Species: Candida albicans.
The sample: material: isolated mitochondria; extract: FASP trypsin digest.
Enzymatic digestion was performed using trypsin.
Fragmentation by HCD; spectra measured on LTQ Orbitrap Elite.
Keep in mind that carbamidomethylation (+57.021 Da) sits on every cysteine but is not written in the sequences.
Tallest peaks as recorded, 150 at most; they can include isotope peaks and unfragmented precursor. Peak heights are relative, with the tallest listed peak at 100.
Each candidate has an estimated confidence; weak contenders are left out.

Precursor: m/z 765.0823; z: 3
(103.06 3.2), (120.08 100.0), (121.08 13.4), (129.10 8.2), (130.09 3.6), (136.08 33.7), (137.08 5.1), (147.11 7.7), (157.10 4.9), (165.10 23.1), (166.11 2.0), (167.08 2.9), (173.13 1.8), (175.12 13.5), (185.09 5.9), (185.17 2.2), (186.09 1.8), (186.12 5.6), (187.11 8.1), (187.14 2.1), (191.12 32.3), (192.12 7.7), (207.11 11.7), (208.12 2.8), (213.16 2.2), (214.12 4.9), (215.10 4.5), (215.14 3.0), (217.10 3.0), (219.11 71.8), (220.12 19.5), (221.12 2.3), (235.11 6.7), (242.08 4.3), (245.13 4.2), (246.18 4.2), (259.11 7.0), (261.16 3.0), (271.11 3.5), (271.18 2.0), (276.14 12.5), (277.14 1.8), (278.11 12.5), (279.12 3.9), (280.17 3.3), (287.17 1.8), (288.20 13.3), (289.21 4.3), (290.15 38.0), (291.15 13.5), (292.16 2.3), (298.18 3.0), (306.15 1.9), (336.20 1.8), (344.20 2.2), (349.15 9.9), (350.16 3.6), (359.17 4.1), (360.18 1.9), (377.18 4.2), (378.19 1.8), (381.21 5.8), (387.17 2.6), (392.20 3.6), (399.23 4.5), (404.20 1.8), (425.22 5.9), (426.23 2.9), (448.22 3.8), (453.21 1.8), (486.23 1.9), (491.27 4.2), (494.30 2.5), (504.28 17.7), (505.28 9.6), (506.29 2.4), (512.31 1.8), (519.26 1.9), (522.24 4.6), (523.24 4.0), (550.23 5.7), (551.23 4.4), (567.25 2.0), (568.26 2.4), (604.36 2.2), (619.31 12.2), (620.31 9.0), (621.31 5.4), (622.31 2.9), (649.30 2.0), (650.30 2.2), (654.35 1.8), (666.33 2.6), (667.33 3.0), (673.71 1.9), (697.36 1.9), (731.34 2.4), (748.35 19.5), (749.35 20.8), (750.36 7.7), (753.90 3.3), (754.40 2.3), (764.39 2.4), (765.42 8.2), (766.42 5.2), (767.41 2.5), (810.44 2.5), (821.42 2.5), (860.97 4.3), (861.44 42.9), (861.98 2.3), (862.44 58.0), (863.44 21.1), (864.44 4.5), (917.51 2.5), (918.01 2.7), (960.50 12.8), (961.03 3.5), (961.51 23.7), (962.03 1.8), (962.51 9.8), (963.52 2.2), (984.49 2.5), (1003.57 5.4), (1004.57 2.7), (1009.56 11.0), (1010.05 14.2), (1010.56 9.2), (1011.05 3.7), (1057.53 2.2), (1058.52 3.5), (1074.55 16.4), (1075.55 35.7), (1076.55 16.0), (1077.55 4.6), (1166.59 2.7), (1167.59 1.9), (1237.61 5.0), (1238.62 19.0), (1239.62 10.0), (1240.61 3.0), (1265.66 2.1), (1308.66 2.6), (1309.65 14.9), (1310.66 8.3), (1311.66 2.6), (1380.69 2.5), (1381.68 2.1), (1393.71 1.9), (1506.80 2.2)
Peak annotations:
- 147.11: y1
- 246.18: y2
- 654.35: y6
- 1166.59: y11
- 1265.66: y12
- 1393.71: y13
- 697.36: y13++
- 1506.80: y14
- 753.90: y14++
- 810.44: y15++
- 860.97: y16++
- 917.51: y17++
- 961.03: y18++
- 1009.56: y19++
- 276.14: b2
- 129.10: y1-H2O
- 130.09: y1-NH3
- 259.11: b2-NH3
- 280.17: int PSL-H2O
- 298.18: int PSL
- 399.23: int PSLT
- 512.31: int PSLTI
- 120.08: immonium F
- 136.08: immonium Y
- 121.08: immonium F 13C
- 137.08: immonium Y 13C
- 277.14: b2 13C
- 754.40: y14++ 13C
- 918.01: y17++ 13C
- 1010.05: y19++ 13C
- 1010.56: y19++ 13C2
- 1011.05: y19++ 13C3
- 1167.59: y11 13C
Matches: {"FQPSLTILQVGSRPDSSAYVK": 0.99}
Modified residues: none
Elemental formula: C103H165N27O32
Theoretical neutral mass: 2292.2114 Da
Explained intensity: 23%
Bonds covered: 12 of 20
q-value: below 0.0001
Taxon: Candida albicans
Neutral mass: 2292.225 Da
Order not shown by the fragments: F1-Q2, G11-D15, S16-Y19
Likely co-fragmented peptide: FAAYNVLEDSELR, charge 2, m/z 763.88; its peaks: y1 175.12, b2 219.11, y2 288.20, b3 290.15, y4 504.28, y5 619.31, b6 666.33, y6 748.35, y7 861.44, y8 960.50, y9 1074.55, y10 1237.61, y11 1308.66